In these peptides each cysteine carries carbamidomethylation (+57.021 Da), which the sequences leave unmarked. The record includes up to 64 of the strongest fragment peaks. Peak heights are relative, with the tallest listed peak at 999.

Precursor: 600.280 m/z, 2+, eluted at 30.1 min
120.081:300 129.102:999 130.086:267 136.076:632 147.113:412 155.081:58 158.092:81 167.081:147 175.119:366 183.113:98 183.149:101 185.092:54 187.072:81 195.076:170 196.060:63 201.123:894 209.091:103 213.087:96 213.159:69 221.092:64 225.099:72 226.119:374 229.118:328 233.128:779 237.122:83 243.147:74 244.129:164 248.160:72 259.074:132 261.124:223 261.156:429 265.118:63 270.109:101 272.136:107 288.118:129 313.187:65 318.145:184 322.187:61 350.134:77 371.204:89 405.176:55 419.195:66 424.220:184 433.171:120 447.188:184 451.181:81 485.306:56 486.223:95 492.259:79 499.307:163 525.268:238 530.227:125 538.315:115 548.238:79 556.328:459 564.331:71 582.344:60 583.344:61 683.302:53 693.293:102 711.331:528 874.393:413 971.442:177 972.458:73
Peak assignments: 147.113 = y(1)+, 261.156 = y(2)+, 424.220 = y(3)+, 525.268 = y(4)+, 711.331 = y(6)+, 874.393 = y(7)+, 971.442 = y(8)+, 486.223 = y(8)++, 229.118 = b(2)+, 129.102 = y(1)-H2O+, 130.086 = y(1)-NH3+, 243.147 = y(2)-H2O+, 244.129 = y(2)-NH3+, 201.123 = a(2)+, 270.109 = int. GET-H2O, 288.118 = int. GET, 318.145 = int. PYG, 350.134 = int. YGE, 447.188 = int. EPYG, 451.181 = int. YGET, 548.238 = int. PYGET, 136.076 = imm. Y
Likeliest peptide: VEPYGETYNK
Reliability: high, 99%
Bond coverage: 7 of 9
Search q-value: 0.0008
Order not shown by the fragments: V1-E2, G5-E6

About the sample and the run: The protease used was trypsin. The experiment used Q Exactive as its mass spectrometer.